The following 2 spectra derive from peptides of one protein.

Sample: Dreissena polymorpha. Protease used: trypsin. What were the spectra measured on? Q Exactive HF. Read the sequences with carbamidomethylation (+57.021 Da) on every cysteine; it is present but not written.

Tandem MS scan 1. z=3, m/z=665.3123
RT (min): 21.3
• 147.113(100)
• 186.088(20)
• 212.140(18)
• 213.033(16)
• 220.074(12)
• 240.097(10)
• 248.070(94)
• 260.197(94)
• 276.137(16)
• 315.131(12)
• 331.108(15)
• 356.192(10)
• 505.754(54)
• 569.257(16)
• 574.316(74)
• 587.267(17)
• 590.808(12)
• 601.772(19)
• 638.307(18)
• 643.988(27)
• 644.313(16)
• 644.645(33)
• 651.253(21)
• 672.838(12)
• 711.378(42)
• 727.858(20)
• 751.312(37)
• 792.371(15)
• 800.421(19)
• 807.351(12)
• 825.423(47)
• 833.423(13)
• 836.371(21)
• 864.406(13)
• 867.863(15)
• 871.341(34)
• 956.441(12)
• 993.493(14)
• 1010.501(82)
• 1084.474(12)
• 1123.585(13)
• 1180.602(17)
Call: SCM(ox)KQYGIGQNHGQEIK, almost certain
Matched peaks: 147.113 is y1+; 186.088 is GQ internal; 220.074 is a2+; 248.070 is b2+; 260.197 is y2+; 276.137 is M(ox)K internal; 315.131 is GQE internal; 331.108 is b3-CH4SO+; 356.192 is y6++; 505.754 is y9++; 574.316 is y5+; 590.808 is y11++; 651.253 is b5+; 711.378 is y6+; 727.858 is y13-NH3++; 800.421 is y14++; 825.423 is y7+; 867.863 is b15++; 871.341 is b7+; 1010.501 is y9+; 1123.585 is y10+; 1180.602 is y11+

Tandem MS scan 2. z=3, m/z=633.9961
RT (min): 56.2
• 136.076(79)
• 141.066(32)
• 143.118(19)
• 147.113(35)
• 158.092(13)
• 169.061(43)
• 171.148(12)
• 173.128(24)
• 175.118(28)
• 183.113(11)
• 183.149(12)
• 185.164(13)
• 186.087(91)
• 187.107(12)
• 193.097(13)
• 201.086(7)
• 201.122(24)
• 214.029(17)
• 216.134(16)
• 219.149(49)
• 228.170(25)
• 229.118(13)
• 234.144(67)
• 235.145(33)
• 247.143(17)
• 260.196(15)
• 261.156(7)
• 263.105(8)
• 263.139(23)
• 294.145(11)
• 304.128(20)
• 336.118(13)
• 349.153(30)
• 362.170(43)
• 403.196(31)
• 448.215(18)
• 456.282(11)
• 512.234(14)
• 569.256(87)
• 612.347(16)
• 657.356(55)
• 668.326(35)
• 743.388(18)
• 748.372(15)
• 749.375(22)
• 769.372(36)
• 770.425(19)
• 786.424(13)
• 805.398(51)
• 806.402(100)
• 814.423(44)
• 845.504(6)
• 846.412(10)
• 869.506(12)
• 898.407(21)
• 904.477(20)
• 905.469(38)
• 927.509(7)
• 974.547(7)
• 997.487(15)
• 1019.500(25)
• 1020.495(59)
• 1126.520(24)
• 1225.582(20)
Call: ANYVVKVEVETVGYDSK, almost certain
Matched peaks: 136.076 is immonium Y; 147.113 is y1+; 158.092 is a2+; 169.061 is b2-NH3+; 173.128 is TV-CO internal; 183.113 is TV-H2O internal; 186.087 is b2+; 201.122 is TV internal; 216.134 is y2-H2O+; 228.170 is VK internal; 229.118 is VE internal; 234.144 is y2+; 235.145 is YV-CO internal; 263.139 is YV internal; 336.118 is GYD internal; 349.153 is b3+; 448.215 is b4+; 456.282 is VKVE internal; 512.234 is y4+; 569.256 is y5+; 657.356 is b12-H2O++; 668.326 is y6+; 769.372 is y7+; 898.407 is y8+; 997.487 is y9+; 1126.520 is y10+; 1225.582 is y11+

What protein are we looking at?
Alpha-macroglobulin receptor-binding domain-containing protein (DPMN_187016, A0A9D4DN83).

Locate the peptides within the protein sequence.
SCMKQYGIGQNHGQEIK (209-225), ANYVVKVEVETVGYDSK (286-302).

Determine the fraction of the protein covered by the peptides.
A total of 34 of 332 residues (10%).